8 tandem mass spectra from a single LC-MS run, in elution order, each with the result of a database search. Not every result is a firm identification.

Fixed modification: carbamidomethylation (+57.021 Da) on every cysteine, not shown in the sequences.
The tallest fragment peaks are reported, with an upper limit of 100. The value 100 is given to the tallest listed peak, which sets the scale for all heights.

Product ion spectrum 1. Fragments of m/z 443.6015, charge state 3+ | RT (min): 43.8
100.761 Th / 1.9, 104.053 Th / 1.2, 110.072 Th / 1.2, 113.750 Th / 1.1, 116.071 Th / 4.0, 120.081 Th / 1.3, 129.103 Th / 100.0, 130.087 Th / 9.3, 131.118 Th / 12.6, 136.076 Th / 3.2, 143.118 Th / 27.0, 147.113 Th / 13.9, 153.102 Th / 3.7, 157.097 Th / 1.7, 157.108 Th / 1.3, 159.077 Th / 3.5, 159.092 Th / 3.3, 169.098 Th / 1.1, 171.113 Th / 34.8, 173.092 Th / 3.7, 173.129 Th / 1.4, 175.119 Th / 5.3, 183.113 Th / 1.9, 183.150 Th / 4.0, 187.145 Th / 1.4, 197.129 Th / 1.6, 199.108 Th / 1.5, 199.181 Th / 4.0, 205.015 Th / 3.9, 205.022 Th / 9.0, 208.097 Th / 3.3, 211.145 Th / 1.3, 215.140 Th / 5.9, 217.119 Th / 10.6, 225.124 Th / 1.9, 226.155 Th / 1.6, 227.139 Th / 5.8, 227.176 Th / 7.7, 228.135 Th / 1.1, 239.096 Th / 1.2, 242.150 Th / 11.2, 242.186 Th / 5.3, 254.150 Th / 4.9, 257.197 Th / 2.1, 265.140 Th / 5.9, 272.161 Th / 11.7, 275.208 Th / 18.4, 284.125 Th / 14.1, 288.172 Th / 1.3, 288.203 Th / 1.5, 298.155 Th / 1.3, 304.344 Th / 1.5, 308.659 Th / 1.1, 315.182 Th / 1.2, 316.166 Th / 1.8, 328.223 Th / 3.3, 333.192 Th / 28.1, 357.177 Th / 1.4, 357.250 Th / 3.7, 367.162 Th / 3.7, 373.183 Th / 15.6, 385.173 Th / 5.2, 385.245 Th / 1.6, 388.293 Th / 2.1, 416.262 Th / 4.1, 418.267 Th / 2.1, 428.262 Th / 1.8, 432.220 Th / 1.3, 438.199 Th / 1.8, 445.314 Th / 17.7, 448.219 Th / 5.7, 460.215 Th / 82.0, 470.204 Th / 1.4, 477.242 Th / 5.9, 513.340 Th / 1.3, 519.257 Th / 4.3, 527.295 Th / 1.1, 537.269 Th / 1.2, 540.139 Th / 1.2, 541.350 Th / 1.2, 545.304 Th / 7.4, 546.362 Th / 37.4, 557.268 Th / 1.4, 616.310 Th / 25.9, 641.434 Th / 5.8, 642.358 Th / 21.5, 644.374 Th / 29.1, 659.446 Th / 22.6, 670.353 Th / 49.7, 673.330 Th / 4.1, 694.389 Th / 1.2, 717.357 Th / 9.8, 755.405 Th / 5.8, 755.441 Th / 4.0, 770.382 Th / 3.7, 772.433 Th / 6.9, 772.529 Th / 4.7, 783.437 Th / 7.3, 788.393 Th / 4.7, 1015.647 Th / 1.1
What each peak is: y1 +K (147.113), y2 +K (275.208), y3 +L (388.293), y4 +G (445.314), y5 +T (546.362), y6 +L (659.446), y7 +L (772.529), b3 +RTD (373.183), b4 +S (460.215), b5 +P (557.268), b6 +L (670.353), b7 +L (783.437), y1-18 (129.103), y1-17 (130.087), y2-18 (257.197), y6-18 (641.434), a4 (432.220), a6 (642.358), a7 (755.441), int. LTG-18 (254.150), int. LTG (272.161), int. LLT (328.223), int. LLTG (385.245)
Top hit: RTDSPLLTGLKK (confident, 99%)
Matched intensity: 52%
Cleavages seen: 9 of 11
Order not shown by the fragments: R1-D3

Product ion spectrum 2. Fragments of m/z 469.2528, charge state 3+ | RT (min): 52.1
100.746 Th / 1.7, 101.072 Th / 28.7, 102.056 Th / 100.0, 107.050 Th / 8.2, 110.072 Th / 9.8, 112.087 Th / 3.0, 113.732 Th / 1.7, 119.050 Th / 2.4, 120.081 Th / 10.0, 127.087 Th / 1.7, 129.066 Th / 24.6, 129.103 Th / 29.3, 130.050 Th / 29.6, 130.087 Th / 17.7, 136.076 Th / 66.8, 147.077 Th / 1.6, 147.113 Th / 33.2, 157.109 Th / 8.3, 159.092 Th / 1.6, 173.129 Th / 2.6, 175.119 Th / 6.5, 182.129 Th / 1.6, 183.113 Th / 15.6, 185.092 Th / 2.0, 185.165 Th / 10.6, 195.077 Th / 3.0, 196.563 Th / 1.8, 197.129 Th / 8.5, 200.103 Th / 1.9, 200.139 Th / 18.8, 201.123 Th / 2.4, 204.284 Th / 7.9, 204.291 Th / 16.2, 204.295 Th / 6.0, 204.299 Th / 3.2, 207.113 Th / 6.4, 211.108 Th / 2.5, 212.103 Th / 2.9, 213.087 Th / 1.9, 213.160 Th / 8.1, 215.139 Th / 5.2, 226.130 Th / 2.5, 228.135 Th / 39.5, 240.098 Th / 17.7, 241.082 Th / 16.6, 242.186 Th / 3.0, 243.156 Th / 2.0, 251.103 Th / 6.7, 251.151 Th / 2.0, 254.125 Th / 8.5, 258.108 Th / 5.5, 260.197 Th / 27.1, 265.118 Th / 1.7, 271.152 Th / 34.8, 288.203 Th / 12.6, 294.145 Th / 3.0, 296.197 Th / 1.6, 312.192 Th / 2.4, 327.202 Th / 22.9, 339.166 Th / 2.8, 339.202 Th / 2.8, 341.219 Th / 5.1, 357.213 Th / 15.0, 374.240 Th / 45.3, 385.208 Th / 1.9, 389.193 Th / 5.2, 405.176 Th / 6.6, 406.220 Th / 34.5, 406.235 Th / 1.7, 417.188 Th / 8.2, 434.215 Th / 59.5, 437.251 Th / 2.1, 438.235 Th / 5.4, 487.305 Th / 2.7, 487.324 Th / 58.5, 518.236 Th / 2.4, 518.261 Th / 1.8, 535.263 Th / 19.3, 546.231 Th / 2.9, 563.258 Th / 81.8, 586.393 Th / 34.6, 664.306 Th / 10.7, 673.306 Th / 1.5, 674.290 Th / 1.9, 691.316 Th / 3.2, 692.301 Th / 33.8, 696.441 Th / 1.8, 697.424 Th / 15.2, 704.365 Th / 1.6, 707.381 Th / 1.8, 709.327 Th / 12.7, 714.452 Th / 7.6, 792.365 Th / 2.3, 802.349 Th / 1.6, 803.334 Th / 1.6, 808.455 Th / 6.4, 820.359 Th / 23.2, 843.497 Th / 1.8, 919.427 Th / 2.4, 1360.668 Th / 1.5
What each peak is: y1 +K (147.113), y2 +L (260.197), y3 +N (374.240), y4 +I (487.324), y5 +V (586.393), y6 +Q (714.452), y7 +E (843.497), b2 +RN (271.152), b3 +Y (434.215), b4 +E (563.258), b5 +E (692.301), b6 +Q (820.359), b7 +V (919.427), y1-18 (129.103), y1-17 (130.087), y2-18 (242.186), y3-17 (357.213), y6-17 (697.424), b2-17 (254.125), b3-17 (417.188), b4-17 (546.231), b5-18 (674.290), b6-18 (802.349), b6-17 (803.334), a2 (243.156), a3 (406.220), a4 (535.263), a5 (664.306), a6 (792.365), int. VI-28 (185.165), int. QV-28 (200.139), int. VI (213.160), int. QV (228.135), int. EQ-18 (240.098), int. EQ (258.108), int. VIN (327.202), int. QVI (341.219), Q immonium (101.072), E immonium (102.056), R-17 immonium (112.087), Y immonium (136.076)
Top hit: RNYEEQVINLK (confident, 99%)
Matched intensity: 75%
Cleavages seen: 9 of 10
Order not shown by the fragments: R1-N2

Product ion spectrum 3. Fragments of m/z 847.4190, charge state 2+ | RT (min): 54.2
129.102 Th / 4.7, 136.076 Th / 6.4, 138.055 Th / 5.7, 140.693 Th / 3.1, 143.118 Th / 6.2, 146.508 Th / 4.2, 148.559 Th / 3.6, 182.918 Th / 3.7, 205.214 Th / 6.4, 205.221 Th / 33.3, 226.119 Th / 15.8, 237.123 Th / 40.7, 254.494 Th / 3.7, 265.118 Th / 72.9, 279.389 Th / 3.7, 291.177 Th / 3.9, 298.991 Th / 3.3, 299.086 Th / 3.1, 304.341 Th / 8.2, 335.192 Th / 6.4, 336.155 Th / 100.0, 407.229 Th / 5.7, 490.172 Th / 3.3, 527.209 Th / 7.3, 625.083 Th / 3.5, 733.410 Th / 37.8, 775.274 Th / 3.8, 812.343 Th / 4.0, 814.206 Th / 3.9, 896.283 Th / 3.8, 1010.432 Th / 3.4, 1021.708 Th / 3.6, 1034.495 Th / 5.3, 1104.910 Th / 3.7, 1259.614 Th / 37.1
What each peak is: y3 +TSK (335.192), y7 (733.410), y10 +DAD (1034.495), y12 +PQ (1259.614), b2 +TY (265.118), b3 +A (336.155), y1-18 (129.102), a2 (237.123), int. PQ (226.119), int. PQDAD (527.209), Y immonium (136.076)
Top hit: TYAVPQDADPTSITSK (probable, 90%)
Matched intensity: 72%
Cleavages seen: 6 of 15
Order not shown by the fragments: T1-Y2, P5-Q6, D7-D9, P10-I13, T14-K16

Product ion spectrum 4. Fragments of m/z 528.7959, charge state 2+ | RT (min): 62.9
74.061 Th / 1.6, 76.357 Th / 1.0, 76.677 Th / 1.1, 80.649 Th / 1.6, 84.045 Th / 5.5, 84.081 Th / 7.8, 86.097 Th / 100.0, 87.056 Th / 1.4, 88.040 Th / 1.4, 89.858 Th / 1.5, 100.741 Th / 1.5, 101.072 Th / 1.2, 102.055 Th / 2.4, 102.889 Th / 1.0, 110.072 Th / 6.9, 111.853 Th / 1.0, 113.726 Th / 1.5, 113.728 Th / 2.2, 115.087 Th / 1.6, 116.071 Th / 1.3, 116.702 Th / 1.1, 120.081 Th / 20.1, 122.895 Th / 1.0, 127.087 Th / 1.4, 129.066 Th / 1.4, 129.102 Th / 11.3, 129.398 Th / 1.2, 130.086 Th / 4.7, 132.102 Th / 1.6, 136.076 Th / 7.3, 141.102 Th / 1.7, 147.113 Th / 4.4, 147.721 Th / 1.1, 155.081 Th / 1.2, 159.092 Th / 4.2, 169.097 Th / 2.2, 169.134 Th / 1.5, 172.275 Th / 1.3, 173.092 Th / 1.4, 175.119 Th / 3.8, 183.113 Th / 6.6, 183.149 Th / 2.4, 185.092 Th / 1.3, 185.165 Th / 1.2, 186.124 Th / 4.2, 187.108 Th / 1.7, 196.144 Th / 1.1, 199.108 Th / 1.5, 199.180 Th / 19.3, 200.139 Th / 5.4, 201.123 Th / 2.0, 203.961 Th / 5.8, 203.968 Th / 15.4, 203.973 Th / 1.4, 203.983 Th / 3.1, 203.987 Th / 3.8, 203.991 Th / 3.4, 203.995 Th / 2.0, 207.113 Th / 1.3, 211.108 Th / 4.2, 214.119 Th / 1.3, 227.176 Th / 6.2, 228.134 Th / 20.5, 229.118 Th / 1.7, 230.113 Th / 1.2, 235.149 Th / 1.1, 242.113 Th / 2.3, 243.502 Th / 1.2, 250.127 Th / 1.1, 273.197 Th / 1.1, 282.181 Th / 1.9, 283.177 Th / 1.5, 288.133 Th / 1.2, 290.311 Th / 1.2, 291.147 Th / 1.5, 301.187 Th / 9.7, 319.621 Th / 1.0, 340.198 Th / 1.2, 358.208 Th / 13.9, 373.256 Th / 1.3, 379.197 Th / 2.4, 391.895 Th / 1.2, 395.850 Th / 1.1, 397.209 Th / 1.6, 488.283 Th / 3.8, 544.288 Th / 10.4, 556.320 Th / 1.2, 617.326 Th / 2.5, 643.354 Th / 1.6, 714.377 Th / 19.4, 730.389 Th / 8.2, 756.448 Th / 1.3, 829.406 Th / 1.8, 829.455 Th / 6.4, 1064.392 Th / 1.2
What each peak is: y1 +K (147.113), y3 +PG (301.187), y4 +G (358.208), y5 +W (544.288), y6 +V (643.354), y7 +S (730.389), y8 +V (829.455), b2 +LN (228.134), y1-18 (129.102), y1-17 (130.086), y2-18 (186.124), y2-17 (187.108), y3-18 (283.177), y4-18 (340.198), b2-17 (211.108), b4-17 (397.209), a2 (200.139), int. GP-28 (127.087), int. GP (155.081), int. NV (214.119), K-17 immonium (84.081), L/I immonium (86.097), N immonium (87.056), W immonium (159.092)
Top hit: LNVSVWGPGK (confident, 99%)
Matched intensity: 52%
Cleavages seen: 7 of 9
Order not shown by the fragments: L1-N2, P8-G9

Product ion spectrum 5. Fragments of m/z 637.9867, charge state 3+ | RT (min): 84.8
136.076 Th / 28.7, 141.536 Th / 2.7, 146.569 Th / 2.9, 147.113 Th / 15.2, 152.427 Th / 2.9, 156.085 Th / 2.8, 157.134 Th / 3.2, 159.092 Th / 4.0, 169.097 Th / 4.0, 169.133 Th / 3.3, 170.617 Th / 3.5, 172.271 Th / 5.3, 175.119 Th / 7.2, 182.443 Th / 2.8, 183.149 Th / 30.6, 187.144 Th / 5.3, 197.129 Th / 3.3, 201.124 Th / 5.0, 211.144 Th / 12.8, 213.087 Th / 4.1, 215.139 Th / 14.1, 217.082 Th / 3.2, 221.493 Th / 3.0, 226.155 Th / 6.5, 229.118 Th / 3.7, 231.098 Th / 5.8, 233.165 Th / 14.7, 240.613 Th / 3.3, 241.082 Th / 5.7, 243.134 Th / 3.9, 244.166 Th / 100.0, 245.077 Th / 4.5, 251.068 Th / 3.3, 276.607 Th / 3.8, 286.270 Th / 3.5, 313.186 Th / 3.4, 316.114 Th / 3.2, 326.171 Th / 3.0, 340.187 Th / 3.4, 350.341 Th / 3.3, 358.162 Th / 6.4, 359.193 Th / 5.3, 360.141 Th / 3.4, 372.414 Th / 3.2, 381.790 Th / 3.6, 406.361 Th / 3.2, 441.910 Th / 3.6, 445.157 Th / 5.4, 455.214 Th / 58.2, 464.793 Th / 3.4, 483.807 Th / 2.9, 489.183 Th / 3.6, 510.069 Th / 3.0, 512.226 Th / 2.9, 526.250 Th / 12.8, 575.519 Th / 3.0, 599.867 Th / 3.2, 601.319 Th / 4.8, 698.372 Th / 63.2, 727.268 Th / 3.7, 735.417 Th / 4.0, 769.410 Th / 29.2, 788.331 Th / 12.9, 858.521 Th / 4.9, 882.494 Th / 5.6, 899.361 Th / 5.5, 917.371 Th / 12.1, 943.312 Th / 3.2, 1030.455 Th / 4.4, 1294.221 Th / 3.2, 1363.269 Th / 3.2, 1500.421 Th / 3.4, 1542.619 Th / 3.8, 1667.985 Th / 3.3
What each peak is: y1 +K (147.113), y2 +P (244.166), y3 +D (359.193), y5 +IE (601.319), y6 +P (698.372), y7 +A (769.410), y8 +L (882.494), b2 +LT (215.139), b7 (788.331), b8 +E (917.371), b9 +L (1030.455), y2-18 (226.155), b2-18 (197.129), b3-18 (326.171), b4-18 (455.214), b8-18 (899.361), a2 (187.144), int. AP (169.097), int. PI-28 (183.149), int. PI (211.144), int. DP (213.087), int. DE-28 (217.082), int. TE (231.098), int. EL (243.134), int. DE (245.077), int. EAD (316.114), int. PIE (340.187), int. DEL (358.162), int. TEE (360.141), int. EEAD (445.157), int. TEEE (489.183)
Top hit: LTEEEADELLAPIEDPK (confident, 99%)
Matched intensity: 69%
Cleavages seen: 10 of 16
Order not shown by the fragments: L1-T2, E3-D7, I13-E14

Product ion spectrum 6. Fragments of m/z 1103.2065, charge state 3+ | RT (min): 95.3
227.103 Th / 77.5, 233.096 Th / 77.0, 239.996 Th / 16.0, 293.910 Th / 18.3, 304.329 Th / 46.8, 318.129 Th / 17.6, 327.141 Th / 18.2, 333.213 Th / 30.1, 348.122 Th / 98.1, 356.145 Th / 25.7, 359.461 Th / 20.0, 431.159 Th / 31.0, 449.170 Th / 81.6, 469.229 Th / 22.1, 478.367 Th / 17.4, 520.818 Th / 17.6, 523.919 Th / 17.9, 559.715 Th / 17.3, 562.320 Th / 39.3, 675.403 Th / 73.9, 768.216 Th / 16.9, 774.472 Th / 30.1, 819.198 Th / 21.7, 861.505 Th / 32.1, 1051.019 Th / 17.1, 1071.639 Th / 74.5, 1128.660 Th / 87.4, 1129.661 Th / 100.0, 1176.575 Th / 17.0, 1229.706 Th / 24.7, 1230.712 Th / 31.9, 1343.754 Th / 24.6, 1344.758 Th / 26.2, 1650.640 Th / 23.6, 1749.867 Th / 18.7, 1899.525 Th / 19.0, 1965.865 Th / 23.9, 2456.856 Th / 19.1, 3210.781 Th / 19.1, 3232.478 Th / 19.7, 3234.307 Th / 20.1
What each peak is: y3 +SVK (333.213), y5 +TQ (562.320), y6 +L (675.403), y7 +V (774.472), y8 +S (861.505), y10 +PL (1071.639), y11 +G (1128.660), y12 +T (1229.706), y13 +N (1343.754), b3 +SEM (348.122), b4 +T (449.170), b4-18 (431.159), int. PE (227.103), int. MT (233.096), int. PEE (356.145), int. PEEL (469.229), y11 isotope (1129.661), y12 isotope (1230.712), y13 isotope (1344.758)
Top hit: SEMTPEELTQREQEEFNTGPLSVLTQSVK (probable, 90%)
Matched intensity: 69%
Cleavages seen: 11 of 28
Order not shown by the fragments: S1-M3, P5-F16, P20-L21, T25-Q26, S27-K29

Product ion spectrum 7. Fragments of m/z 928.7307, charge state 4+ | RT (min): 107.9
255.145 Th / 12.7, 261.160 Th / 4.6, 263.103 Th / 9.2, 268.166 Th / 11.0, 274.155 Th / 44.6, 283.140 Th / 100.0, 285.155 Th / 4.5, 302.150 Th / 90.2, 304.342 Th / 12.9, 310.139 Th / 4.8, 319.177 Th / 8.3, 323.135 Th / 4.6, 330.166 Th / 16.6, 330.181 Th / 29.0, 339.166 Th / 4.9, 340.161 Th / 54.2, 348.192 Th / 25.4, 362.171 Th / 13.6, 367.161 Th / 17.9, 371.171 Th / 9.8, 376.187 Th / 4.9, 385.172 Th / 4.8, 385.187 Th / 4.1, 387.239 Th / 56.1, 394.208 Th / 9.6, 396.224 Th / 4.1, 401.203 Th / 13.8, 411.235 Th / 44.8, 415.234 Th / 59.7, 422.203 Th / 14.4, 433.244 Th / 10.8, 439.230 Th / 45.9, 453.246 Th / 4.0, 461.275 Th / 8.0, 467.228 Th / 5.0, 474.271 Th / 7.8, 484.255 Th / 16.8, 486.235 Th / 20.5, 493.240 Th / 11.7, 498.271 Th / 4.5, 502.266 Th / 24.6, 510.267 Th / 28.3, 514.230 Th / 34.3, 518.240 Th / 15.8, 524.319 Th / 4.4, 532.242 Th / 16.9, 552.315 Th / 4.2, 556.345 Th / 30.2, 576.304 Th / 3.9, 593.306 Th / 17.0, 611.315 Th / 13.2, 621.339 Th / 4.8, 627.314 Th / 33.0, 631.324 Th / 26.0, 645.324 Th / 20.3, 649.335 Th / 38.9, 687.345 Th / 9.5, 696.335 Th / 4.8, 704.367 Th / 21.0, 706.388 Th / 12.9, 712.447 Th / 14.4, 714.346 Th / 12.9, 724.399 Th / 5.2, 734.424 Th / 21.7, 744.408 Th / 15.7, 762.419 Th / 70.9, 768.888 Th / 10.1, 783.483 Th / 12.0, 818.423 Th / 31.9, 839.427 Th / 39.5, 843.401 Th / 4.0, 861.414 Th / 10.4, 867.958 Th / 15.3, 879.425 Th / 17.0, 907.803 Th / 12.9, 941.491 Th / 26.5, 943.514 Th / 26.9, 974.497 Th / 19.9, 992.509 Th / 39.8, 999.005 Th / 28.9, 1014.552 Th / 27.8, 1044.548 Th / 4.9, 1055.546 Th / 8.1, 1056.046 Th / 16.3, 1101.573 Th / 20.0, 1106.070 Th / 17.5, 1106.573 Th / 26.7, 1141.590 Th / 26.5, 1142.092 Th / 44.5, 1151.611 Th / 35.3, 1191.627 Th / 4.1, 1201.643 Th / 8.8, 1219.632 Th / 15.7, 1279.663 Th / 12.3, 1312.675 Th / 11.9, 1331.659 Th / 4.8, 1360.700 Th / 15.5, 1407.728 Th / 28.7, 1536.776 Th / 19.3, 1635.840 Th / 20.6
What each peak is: y5 (556.345), y6 +R (712.447), y7 +A (783.483), y8 +C (943.514), y9 +A (1014.552), y10 +H (1151.611), y10^2 (576.304), y11 +Q (1279.663), y13 +GA (1407.728), y13^2 (704.367), y14 +E (1536.776), y14^2 (768.888), y15 +V (1635.840), y15^2 (818.423), y16^2 +V (867.958), y17^2 +F (941.491), y18^2 +D (999.005), y19^2 +L (1055.546), y20^2 +T (1106.070), y21^2 +A (1141.590), y23^2 +GV (1219.632), y26^2 +PGQ (1360.700), b4 (385.172), b5 +F (532.242), b6 +I (645.324), b8 +SF (879.425), b9 +L (992.509), b13 (1331.659), b3-18 (310.139), b4-18 (367.161), b5-18 (514.230), b6-18 (627.314), b7-18 (714.346), b8-18 (861.414), b9-18 (974.497), int. LPG (268.166), int. PGQ (283.140), int. QGV (285.155), int. PGF (302.150), int. TLD (330.166), int. FIS-18 (330.181), int. PGQG (340.161), int. FIS (348.192), int. DFV (362.171), int. LDF (376.187), int. LPGQ (396.224), int. ATLD (401.203), int. PGFI (415.234), int. PGQGV (439.230), int. ISFL (461.275), int. PGFIS (502.266), int. PGQGVA (510.267), int. PGFISF (649.335), y19^2 isotope (1056.046), y20^2 isotope (1106.573), y21^2 isotope (1142.092)
Top hit: ETPGFISFLPGQGVATLDFVVEGAQHACARPQLAK (confident, 99%)
Matched intensity: 67%
Cleavages seen: 23 of 34
Order not shown by the fragments: E1-G4, S7-F8, P10-Q12, G23-A24, P31-K35

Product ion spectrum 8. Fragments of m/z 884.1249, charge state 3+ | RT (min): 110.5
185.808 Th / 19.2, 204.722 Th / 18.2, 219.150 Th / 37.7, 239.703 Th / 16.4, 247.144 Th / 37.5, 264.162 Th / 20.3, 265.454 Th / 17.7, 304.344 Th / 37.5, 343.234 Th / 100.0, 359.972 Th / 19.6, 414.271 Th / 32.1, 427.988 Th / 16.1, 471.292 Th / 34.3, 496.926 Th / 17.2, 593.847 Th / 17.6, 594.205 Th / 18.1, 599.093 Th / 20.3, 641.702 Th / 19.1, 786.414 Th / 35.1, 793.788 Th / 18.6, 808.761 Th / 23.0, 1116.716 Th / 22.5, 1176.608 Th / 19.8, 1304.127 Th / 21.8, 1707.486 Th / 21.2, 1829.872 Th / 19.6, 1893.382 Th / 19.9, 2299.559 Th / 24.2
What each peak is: y3 +PVK (343.234), y4 +A (414.271), y5 +G (471.292), y7 +WE (786.414), b2 +VF (247.144), a2 (219.150)
Top hit: VFAPTFVQGTEGQLFEIWEGAPVK (possible, 60%); else something unlisted (possible, 40%)

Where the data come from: Digest: trypsin. Instrument | Q Exactive.